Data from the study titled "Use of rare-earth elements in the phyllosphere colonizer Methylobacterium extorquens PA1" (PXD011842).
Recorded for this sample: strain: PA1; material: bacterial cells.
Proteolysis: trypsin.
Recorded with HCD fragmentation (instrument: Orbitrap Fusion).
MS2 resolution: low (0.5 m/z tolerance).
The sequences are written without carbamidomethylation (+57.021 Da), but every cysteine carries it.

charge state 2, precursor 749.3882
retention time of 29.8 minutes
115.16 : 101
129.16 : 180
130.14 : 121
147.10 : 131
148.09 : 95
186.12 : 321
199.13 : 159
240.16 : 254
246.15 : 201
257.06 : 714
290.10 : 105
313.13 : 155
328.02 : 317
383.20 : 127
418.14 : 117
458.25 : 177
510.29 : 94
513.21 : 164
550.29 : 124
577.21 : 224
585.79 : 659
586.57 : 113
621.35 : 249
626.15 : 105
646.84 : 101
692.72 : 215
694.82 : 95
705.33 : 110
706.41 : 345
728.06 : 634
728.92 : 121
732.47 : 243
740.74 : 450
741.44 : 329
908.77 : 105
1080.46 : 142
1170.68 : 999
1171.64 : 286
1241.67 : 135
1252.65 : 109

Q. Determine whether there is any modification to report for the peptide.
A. Yes, modified as follows: carbamylation on the N-terminus.

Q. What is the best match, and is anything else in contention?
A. [Carbamyl]-AAAAPTGPERDATVK [probable]

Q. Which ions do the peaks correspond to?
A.
m/z 115.16: b1
m/z 129.16: y1-H2O
m/z 147.10: y1
m/z 186.12: b2
m/z 246.15: y2
m/z 257.06: b3
m/z 328.02: b4
m/z 418.14: y4
m/z 458.25: y8++
m/z 585.79: y11++
m/z 621.35: y12++
m/z 740.74: precursor-H2O++
m/z 1080.46: b11
m/z 1170.68: y11
m/z 1171.64: y11 isotope
m/z 1241.67: y12
m/z 1252.65: b13

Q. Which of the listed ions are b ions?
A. b1, b2, b3, b4, b11 and b13.

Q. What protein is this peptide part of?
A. Putative transcriptional regulator, cold shock protein (TK0001_2794, A0A1P8QSU0), residues 69 to 83; the same sequence is also encoded elsewhere (other genes: 1).

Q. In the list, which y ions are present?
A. y1, y2, y4, y8, y11 and y12.

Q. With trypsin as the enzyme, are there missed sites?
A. 1, after R10.